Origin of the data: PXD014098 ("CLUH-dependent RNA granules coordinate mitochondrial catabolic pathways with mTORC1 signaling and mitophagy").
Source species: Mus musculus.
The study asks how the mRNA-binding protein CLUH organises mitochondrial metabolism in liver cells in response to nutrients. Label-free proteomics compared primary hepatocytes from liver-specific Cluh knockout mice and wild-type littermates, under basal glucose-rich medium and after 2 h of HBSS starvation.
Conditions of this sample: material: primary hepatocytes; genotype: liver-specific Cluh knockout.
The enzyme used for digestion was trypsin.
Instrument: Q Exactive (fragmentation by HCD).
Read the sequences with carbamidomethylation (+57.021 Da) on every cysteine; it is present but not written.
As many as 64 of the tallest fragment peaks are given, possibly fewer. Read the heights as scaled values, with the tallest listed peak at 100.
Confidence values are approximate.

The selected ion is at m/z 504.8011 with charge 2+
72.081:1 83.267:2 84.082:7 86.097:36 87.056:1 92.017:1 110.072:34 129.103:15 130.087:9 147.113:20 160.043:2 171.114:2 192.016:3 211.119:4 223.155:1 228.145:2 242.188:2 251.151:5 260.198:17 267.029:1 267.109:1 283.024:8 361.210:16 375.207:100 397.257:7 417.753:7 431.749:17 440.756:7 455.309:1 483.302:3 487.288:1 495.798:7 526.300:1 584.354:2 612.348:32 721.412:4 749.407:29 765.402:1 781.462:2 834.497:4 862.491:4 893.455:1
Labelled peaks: 84.082 (imm K-NH3), 86.097 (imm L/I), 110.072 (imm H), 129.103 (y1-H2O), 130.087 (y1-NH3), 147.113 (y1), 211.119 (b2-NH3), 223.155 (HI-CO internal), 228.145 (b2), 242.188 (y2-H2O), 251.151 (HI internal), 260.198 (y2), 267.109 (EH internal), 375.207 (b7++), 397.257 (y3), 431.749 (b8++), 455.309 (a5), 483.302 (b5), 495.798 (parent-H2O++), 526.300 (y4), 584.354 (a6), 612.348 (b6), 721.412 (a7), 749.407 (b7), 781.462 (y7), 834.497 (a8), 862.491 (b8)
Peptide matches: {"ARAAIEHIK": 0.99}
Mods: none | Matched intensity: 87% | Precursor neutral mass: 1007.588 Da | Stretches of unproven order: A1-R2, A3-I5